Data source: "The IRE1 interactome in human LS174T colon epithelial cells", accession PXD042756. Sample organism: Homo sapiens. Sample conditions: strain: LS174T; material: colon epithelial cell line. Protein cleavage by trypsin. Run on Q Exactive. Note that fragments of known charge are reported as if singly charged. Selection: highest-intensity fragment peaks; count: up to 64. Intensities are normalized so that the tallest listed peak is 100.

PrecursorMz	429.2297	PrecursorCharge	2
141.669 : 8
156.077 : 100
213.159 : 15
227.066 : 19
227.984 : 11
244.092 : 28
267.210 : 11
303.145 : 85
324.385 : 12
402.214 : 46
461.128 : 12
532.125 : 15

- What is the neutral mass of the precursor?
  That works out to 856.445 Da: (m/z − 1.00728) × 2.

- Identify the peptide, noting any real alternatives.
  DQLVVFH
Estimated confidence: 98%
Could also be: -

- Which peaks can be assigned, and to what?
  y1+: 156.077
y2+: 303.145
y3+: 402.214
b2+: 244.092
b2-NH3+: 227.066
internal LV: 213.159

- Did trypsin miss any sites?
  No, none.

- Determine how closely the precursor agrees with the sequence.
  The mass error is +0.6 ppm, as the calculated m/z is 429.2294.

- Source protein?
  Unconventional myosin-Id (MYO1D, O94832), residues 914 to 920.